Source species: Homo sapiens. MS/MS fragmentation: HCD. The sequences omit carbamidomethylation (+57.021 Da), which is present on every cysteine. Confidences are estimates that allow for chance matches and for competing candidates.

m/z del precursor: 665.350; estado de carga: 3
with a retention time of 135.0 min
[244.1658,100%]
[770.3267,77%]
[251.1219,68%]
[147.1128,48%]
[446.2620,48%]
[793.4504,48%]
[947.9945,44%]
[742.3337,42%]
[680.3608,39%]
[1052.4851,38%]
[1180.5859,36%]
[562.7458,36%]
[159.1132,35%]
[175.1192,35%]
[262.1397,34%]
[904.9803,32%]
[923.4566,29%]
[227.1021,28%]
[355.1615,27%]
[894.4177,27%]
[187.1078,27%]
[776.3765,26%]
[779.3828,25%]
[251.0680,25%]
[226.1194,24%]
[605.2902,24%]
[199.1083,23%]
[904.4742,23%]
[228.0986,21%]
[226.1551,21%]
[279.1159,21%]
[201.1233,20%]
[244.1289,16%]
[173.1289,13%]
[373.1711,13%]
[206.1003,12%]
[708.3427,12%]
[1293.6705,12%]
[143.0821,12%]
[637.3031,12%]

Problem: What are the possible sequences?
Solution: VSSALDKLKEFGNTLEDK, highly likely, 90%

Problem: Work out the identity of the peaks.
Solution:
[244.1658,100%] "unassigned"
[770.3267,77%] "unassigned"
[251.1219,68%] "unassigned"
[147.1128,48%] "y(1)"
[446.2620,48%] "unassigned"
[793.4504,48%] "unassigned"
[947.9945,44%] "y(17)(2+)"
[742.3337,42%] "unassigned"
[680.3608,39%] "unassigned"
[1052.4851,38%] "y(9)"
[1180.5859,36%] "y(10)"
[562.7458,36%] "unassigned"
[159.1132,35%] "a(2)"
[175.1192,35%] "unassigned"
[262.1397,34%] "y(2)"
[904.9803,32%] "y(16)(2+) isotope"
[923.4566,29%] "y(8)"
[227.1021,28%] "unassigned"
[355.1615,27%] "unassigned"
[894.4177,27%] "unassigned"
[187.1078,27%] "b(2)"
[776.3765,26%] "y(7)"
[779.3828,25%] "unassigned"
[251.0680,25%] "unassigned"
[226.1194,24%] "unassigned"
[605.2902,24%] "unassigned"
[199.1083,23%] "unassigned"
[904.4742,23%] "y(16)(2+)"
[228.0986,21%] "unassigned"
[226.1551,21%] "unassigned"
[279.1159,21%] "unassigned"
[201.1233,20%] "unassigned"
[244.1289,16%] "y(2)-18"
[173.1289,13%] "unassigned"
[373.1711,13%] "y(3)-18"
[206.1003,12%] "unassigned"
[708.3427,12%] "unassigned"
[1293.6705,12%] "y(11)"
[143.0821,12%] "unassigned"
[637.3031,12%] "unassigned"

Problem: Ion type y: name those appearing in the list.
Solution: y1, y2, y7, y8, y9, y10, y11, y16 and y17.

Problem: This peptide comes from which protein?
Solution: Apolipoprotein C-I (APOC1, P02654), residues 30 to 47.

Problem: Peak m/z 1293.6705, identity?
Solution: That peak, m/z 1293.6705, is y(11): the last 11 residues (LKEFGNTLEDK), charge 1+.

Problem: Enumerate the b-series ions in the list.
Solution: b2.